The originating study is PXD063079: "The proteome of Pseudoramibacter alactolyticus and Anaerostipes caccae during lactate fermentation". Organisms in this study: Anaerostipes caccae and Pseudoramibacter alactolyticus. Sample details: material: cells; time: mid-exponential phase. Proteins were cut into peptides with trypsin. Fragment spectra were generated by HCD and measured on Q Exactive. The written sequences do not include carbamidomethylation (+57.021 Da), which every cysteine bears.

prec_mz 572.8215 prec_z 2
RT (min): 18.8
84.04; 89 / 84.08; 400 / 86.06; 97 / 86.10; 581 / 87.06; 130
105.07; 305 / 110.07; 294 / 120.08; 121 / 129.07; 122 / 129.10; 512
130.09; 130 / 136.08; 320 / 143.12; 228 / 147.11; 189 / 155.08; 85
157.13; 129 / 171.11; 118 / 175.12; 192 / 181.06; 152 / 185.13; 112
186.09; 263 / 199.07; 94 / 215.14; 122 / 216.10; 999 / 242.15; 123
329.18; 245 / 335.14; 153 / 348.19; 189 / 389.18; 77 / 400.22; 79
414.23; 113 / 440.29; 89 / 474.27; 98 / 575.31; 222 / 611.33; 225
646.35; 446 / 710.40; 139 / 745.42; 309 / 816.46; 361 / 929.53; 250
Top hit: SQIAVAGGINSK - confident
Modified residues: none
Theoretical neutral mass: 1143.6248 Da
Precursor mass error: +3.2 ppm
Intensity explained: 68%
Backbone bonds with an ion: 7 of 11
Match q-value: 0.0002
Protein: 3-hexulose-6-phosphate synthase (hxlA, B0MDG3)
Position in protein: 160-171
Protein's organism: Anaerostipes caccae
Order taken from the database: S1-Q2, G7-I9, N10-S11
Annotated peaks: 84.04: imm Q-NH3 | 84.08: imm K-NH3 | 86.10: imm L/I | 87.06: imm N | 129.07: int. AG | 129.10: y1-H2O | 130.09: y1-NH3 | 143.12: int. AV-CO | 147.11: y1 | 157.13: int. IA-CO | 171.11: int. AV | 185.13: int. IA | 186.09: int. AGG | 199.07: b2-NH3 | 216.10: b2 | 242.15: int. QI | 329.18: b3 | 348.19: y3 | 400.22: b4 | 575.31: y6 | 646.35: y7 | 745.42: y8 | 816.46: y9